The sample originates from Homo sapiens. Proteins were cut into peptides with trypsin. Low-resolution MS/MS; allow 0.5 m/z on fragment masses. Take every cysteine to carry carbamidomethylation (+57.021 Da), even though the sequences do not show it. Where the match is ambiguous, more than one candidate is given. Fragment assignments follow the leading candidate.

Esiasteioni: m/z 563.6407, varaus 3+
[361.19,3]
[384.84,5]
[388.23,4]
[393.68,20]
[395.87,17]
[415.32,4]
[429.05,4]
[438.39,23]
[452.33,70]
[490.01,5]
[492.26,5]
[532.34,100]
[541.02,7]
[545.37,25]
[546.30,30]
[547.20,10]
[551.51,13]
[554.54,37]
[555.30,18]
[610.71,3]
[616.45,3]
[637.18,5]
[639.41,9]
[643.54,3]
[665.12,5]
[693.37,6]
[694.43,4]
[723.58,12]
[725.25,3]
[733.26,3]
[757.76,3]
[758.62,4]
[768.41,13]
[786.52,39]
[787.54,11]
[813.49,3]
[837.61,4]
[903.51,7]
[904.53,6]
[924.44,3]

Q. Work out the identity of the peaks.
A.
mz,ion
361.19,y3
786.52,y7
393.68,y7^2+
723.58,y13^2+
693.37,b6
395.87,b7^2+
903.51,b8
551.51,b10^2+
665.12,b12^2+
768.41,y7-H2O
452.33,b4 or b8^2+

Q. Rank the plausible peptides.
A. DQAHLQPLPTQVVSR
Estimated probability: 99%
Other candidates: -

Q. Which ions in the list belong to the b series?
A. b6, b7, b8, b10 and b12.

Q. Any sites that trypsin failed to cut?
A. It has none.